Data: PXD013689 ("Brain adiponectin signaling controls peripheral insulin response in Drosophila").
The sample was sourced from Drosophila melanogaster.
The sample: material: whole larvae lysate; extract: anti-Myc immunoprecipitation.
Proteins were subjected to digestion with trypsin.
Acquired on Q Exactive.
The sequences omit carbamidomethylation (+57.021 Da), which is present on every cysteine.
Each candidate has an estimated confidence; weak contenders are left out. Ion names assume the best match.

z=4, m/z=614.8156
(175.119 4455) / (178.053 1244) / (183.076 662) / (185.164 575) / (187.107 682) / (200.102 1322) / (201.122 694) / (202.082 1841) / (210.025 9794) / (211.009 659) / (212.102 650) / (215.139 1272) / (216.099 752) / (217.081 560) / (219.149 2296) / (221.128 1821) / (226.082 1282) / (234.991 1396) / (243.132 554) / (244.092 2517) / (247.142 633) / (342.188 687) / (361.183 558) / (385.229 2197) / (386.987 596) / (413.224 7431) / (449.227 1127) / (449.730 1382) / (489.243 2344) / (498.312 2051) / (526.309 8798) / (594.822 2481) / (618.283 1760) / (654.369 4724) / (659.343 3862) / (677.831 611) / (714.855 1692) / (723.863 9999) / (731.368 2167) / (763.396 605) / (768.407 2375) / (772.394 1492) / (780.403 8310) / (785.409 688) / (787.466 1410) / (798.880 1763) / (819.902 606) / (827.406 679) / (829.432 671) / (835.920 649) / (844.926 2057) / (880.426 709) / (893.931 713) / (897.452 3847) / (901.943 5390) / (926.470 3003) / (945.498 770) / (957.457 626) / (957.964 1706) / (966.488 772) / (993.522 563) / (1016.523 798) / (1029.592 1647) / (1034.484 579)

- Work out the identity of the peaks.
  175.119: y1+, 200.102: int. QA, 215.139: int. TL, 216.099: int. NE-CO, 217.081: int. ES, 226.082: int. NE-H2O, 243.132: int. EL, 244.092: int. NE, 342.188: b3+, 361.183: y3+, 385.229: a4+, 413.224: b4+, 449.227: b8++, 489.243: y4+, 498.312: a5+, 526.309: b5+, 594.822: y10++, 618.283: y5+, 654.369: b6+, 659.343: y11++, 714.855: y12-H2O++, 723.863: y12++, 731.368: y6+, 768.407: b7+, 780.403: y13++, 835.920: y14-H2O++, 844.926: y14++, 880.426: b8-NH3+, 897.452: b8+, 901.943: y15++, 945.498: y8+, 957.457: y16-NH3++

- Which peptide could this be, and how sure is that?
  RANALQNELEESRTLLEQADR
Confidence: near certain, 99%
Runners-up: nothing close

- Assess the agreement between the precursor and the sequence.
  The theoretical value, m/z 614.8177, yields a relative error of -3.3 ppm.